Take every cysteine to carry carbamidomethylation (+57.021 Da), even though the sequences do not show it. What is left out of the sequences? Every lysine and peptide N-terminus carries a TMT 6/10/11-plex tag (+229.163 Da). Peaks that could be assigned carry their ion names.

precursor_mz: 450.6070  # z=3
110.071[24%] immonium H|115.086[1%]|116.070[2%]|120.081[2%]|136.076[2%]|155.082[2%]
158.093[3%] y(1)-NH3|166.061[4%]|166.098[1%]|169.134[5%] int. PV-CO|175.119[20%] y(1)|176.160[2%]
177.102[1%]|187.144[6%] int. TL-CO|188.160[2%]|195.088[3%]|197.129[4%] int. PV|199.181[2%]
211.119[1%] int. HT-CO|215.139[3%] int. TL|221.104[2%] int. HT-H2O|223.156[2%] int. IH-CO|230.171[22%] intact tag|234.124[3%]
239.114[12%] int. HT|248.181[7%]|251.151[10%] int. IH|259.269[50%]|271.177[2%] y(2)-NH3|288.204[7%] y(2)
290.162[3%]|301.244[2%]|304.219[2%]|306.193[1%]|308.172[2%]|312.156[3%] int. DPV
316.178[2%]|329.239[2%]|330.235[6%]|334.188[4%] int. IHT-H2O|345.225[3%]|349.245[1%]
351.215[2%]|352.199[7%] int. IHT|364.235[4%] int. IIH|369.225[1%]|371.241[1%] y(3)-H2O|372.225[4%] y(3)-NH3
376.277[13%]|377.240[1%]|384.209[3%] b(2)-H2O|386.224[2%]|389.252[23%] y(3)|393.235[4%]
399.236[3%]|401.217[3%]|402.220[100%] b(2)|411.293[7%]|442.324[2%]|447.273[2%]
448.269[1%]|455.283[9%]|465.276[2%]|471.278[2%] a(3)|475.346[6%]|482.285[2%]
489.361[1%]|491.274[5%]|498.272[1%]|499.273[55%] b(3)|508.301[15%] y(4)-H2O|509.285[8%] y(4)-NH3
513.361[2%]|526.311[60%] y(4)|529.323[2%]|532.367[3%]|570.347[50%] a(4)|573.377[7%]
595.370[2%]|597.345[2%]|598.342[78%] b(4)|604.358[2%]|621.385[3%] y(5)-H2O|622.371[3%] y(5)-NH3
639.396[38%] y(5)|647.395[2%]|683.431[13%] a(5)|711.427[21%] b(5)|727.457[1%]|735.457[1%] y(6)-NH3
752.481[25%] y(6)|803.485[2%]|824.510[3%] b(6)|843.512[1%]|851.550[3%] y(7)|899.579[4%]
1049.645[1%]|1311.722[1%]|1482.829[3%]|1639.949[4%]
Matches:
  GDPVIIHTLR | high
Mods: only the fixed ones
Elemental formula: C58[13C]4H105N16[15N]O16
Theoretical neutral mass: 1348.8030 Da
Mass error: -2.8 ppm
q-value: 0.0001
Organism: Bacillus subtilis
Neutral mass: 1348.799 Da
Order not fixed by the main ion series: G1-D2

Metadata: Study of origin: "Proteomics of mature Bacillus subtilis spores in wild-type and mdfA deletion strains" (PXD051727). Sample source (organism): Bacillus subtilis PY79. Conditions of this sample: strain: PY79; material: mature spores; extract: high pH reversed-phase peptide fraction; fraction: 4. The enzyme used for digestion was trypsin. Note that the instrument was Orbitrap Fusion.